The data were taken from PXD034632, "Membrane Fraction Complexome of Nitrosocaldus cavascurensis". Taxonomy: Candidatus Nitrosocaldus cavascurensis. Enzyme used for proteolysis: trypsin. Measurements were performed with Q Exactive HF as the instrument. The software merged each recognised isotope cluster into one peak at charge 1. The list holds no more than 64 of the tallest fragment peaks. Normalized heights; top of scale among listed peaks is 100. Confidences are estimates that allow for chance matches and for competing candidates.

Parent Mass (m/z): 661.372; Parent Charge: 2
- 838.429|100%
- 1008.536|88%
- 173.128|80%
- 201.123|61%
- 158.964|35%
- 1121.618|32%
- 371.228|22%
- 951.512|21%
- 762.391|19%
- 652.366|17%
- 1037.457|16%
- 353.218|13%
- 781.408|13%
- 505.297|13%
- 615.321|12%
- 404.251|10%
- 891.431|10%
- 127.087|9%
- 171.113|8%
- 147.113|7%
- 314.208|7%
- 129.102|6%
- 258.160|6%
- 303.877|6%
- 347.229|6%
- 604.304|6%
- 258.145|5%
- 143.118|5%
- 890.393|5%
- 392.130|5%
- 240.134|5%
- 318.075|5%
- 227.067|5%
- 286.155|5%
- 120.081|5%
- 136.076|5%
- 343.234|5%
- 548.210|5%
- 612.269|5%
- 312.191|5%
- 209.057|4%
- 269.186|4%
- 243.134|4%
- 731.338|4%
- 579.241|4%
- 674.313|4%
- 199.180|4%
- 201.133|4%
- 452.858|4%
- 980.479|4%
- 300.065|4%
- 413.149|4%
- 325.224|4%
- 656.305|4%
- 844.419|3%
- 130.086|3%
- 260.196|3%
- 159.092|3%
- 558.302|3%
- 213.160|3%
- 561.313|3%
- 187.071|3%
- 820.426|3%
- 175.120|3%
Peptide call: SIIGIGEFTGSIK
Probability correct: 99%
Explained intensity: 70% | Bonds covered: 11 of 12 | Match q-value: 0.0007 | Source protein: Peptide/opine/nickel ABC uptake transporter, substrate-binding protein (NCAV_0776, A0A2K5AQR5) | Position in protein: 798-810 | Protein's organism: Candidatus Nitrosocaldus | Precursor neutral mass: 1320.729 Da | Cleavage: one end was not made by the enzyme | Order taken from the database: S1-I2
Annotated peaks: 147.113 (y1), 260.196 (y2), 347.229 (y3), 404.251 (y4), 505.297 (y5), 652.366 (y6), 781.408 (y7), 838.429 (y8), 951.512 (y9), 1008.536 (y10), 1121.618 (y11), 561.313 (y11^2), 201.123 (b2), 314.208 (b3), 371.228 (b4), 129.102 (y1-H2O), 130.086 (y1-NH3), 820.426 (y8-H2O), 353.218 (b4-H2O), 173.128 (a2), 343.234 (a4), 143.118 (int(IG-CO)), 171.113 (int(IG)), 187.071 (int(GE)), 240.134 (int(GSI-H2O)), 258.145 (int(GSI)), 120.081 (imm. F)